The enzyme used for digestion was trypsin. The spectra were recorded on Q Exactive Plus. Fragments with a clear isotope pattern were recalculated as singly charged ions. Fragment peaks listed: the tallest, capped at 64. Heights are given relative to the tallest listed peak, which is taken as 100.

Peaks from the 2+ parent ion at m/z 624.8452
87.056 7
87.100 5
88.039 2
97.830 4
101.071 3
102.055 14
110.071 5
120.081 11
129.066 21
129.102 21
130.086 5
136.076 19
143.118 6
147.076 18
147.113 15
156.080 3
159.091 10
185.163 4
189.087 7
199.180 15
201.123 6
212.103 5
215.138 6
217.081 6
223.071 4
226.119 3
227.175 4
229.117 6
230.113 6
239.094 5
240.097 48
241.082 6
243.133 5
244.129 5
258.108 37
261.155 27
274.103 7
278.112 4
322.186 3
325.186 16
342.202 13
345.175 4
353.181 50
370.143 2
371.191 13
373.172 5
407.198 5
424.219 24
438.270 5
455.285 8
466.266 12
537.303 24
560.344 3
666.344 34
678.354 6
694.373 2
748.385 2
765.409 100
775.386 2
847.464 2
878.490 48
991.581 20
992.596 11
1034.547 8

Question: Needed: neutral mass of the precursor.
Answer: 1247.676 Da, calculated as (m/z − 1.00728) × 2.

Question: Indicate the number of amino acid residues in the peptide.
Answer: Residues: 10.

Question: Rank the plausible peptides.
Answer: EQLIVELYNK (confidence 99%)

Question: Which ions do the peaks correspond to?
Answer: imm(N) 87.06, imm(Q) 101.07, a1 102.06, y1-H2O 129.10, y1-NH3 130.09, imm(Y) 136.08, y1 147.11, LI-CO internal 199.18, VE-CO internal 201.12, EL-CO internal 215.14, LI internal 227.18, VE internal 229.12, a2 230.11, b2-H2O 240.10, b2-NH3 241.08, EL internal 243.13, y2-NH3 244.13, b2 258.11, y2 261.16, YN internal 278.11, IVE internal 342.20, b3-H2O 353.18, b3 371.19, y3 424.22, LIVE internal 455.29, b4-H2O 466.27, y4 537.30, y5 666.34, b6-H2O 694.37, y6-NH3 748.39, y6 765.41, y7 878.49, y8 991.58

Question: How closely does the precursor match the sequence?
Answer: theoretical_mz=624.8454; error=-0.2 ppm.

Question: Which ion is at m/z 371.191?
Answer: m/z 371.191, ion b3, the first 3 residues (EQL), charge 1+.

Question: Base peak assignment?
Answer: m/z 765.409 represents y6, namely the last 6 residues (VELYNK), charge 1+.